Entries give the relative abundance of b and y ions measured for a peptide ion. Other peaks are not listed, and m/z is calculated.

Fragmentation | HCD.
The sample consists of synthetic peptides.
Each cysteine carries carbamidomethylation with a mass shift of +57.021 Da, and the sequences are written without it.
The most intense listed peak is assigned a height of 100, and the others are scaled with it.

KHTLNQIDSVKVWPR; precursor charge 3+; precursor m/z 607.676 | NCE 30
    mz:778.433 ab:100 = y(13)++
    mz:557.319 ab:81 = y(4)
    mz:685.414 ab:60 = y(5)
    mz:986.542 ab:59 = y(8)
    mz:458.251 ab:56 = y(3)
    mz:846.963 ab:47 = y(14)++
    mz:727.909 ab:37 = y(12)++
    mz:671.367 ab:35 = y(11)++
    mz:266.161 ab:35 = b(2)
    mz:436.261 ab:30 = y(7)++
    mz:871.515 ab:30 = y(7)
    mz:272.172 ab:28 = y(2)
    mz:343.211 ab:27 = y(5)++
    mz:175.119 ab:26 = y(1)
    mz:784.483 ab:16 = y(6)
    mz:1099.626 ab:16 = y(9)
    mz:493.775 ab:13 = y(8)++
    mz:722.394 ab:12 = b(6)
    mz:950.505 ab:12 = b(8)
    mz:550.317 ab:12 = y(9)++
    mz:614.346 ab:12 = y(10)++
    mz:1136.606 ab:10 = b(10)
    mz:519.272 ab:9 = b(9)++
    mz:475.756 ab:9 = b(8)++
    mz:361.701 ab:8 = b(6)++
    mz:682.388 ab:8 = b(12)++
    mz:367.209 ab:6 = b(3)
    mz:1037.537 ab:6 = b(9)
    mz:1227.684 ab:5 = y(10)
    mz:835.478 ab:5 = b(7)
    mz:392.745 ab:5 = y(6)++
    mz:1341.727 ab:4 = y(11)
    mz:480.293 ab:4 = b(4)
    mz:632.854 ab:4 = b(11)++
    mz:775.428 ab:3 = b(13)++
    mz:418.243 ab:3 = b(7)++
    mz:568.807 ab:3 = b(10)++

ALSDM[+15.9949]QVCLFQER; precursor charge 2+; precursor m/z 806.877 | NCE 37
    mz:852.403 ab:100 = y(6)
    mz:951.472 ab:46 = y(7)
    mz:579.289 ab:36 = y(4)
    mz:175.119 ab:29 = y(1)
    mz:1079.530 ab:26 = y(8)
    mz:692.373 ab:26 = y(5)
    mz:432.220 ab:24 = y(3)
    mz:185.128 ab:23 = b(2)
    mz:304.162 ab:13 = y(2)
    mz:387.187 ab:5 = b(4)
    mz:272.160 ab:3 = b(3)
    mz:534.223 ab:3 = b(5)
    mz:1428.625 ab:2 = y(11)
    mz:662.281 ab:2 = b(6)
    mz:1226.566 ab:1 = y(9)
    mz:426.705 ab:1 = y(6)++
    mz:1341.593 ab:1 = y(10)
    mz:1438.634 ab:1 = b(12)

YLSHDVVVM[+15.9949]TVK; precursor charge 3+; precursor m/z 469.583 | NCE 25
    mz:565.797 ab:100 = y(10)++
    mz:622.339 ab:69 = y(11)++
    mz:593.333 ab:53 = y(5)
    mz:692.401 ab:30 = y(6)
    mz:715.341 ab:28 = b(6)
    mz:494.264 ab:23 = y(4)
    mz:522.281 ab:20 = y(9)++
    mz:906.496 ab:16 = y(8)
    mz:616.273 ab:14 = b(5)
    mz:308.640 ab:13 = b(5)++
    mz:277.155 ab:13 = b(2)
    mz:814.409 ab:11 = b(7)
    mz:791.470 ab:8 = y(7)
    mz:358.174 ab:8 = b(6)++
    mz:297.170 ab:8 = y(5)++
    mz:530.760 ab:8 = b(9)++
    mz:147.113 ab:7 = y(1)
    mz:346.704 ab:6 = y(6)++
    mz:347.229 ab:5 = y(3)
    mz:251.126 ab:3 = b(4)++
    mz:246.181 ab:3 = y(2)
    mz:913.478 ab:2 = b(8)
    mz:407.708 ab:2 = b(7)++
    mz:501.246 ab:1 = b(4)
    mz:457.243 ab:1 = b(8)++
    mz:247.636 ab:1 = y(4)++
    mz:581.284 ab:1 = b(10)++